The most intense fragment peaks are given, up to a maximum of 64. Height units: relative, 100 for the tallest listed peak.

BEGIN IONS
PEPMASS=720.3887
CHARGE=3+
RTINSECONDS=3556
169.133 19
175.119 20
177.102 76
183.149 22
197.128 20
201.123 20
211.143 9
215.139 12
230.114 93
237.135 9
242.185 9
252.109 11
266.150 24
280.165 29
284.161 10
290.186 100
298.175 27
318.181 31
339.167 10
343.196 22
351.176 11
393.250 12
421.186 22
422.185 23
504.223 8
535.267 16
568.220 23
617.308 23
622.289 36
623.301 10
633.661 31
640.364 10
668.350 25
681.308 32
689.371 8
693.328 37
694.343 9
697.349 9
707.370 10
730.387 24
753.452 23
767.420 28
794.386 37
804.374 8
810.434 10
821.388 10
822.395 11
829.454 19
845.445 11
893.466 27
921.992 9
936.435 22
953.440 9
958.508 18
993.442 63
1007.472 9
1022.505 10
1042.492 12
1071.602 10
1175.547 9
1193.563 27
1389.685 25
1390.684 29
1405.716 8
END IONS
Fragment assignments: 421.186 y3 | 568.220 y4 | 681.308 y5 | 794.386 y6 | 893.466 y7 | 1022.505 y8 | 318.181 b2 | 668.350 b5 | 767.420 b6 | 504.223 y4-64 | 617.308 y5-64 | 730.387 y6-64 | 829.454 y7-64 | 177.102 a1 | 290.186 a2 | 351.176 internal VHN
Top candidate: [Carbamidomethyl]-FLVHNVKELEVLLM[Oxidation]C[Carbamidomethyl]NK
Reliability: medium, 65%
Measured neutral mass: 2158.144 Da

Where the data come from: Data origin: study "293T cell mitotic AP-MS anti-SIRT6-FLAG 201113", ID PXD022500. The biological material was derived from Homo sapiens. Sample details: strain: HEK293T; material: cells; treatment: paclitaxel (mitotic arrest); time: mitosis; medium: DMEM with 10% fetal bovine serum; extract: anti-FLAG immunoprecipitation, in-gel digest. The proteins were cleaved with trypsin. MS instrument: Q Exactive HF | fragmentation: HCD.